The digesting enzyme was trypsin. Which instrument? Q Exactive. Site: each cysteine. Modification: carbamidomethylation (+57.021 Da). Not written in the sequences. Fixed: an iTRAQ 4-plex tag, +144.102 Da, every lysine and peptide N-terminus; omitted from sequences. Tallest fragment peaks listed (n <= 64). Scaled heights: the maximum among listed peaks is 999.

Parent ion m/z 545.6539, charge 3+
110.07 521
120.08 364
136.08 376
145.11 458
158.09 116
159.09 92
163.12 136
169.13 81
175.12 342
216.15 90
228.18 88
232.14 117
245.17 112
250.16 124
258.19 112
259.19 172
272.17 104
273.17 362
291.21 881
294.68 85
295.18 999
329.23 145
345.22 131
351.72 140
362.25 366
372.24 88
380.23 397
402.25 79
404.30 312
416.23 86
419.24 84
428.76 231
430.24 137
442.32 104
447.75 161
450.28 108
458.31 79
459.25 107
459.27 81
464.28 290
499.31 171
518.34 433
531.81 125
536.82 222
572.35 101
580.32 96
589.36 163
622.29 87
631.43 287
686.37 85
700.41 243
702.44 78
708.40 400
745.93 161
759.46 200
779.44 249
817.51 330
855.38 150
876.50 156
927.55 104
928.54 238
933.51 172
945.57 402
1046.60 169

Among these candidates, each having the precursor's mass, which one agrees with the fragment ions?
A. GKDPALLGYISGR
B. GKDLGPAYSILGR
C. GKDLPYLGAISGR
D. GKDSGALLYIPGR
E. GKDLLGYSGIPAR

It's B: GKDLGPAYSILGR. b and y ions matched in the spectrum: 5 for A, 18 for B, 8 for C, 6 for D and 7 for E.

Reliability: confident, 99%
Annotation: b3++ at 295.18; tag ion at 145.11; y6 at 708.40; b5++ at 380.23; immonium Y at 136.08; y1 at 175.12; b7++ at 464.28; y7 at 779.44; b6++ at 428.76; b5 at 759.46; y9 at 933.51; y10 at 1046.60; b3 at 589.36; y8 at 876.50; b4++ at 351.72; y8-NH3++ at 430.24; y3 at 345.22; y2 at 232.14; y1-NH3 at 158.09; b7 at 927.55; b9-H2O++ at 580.32; y4 at 458.31; b4 at 702.44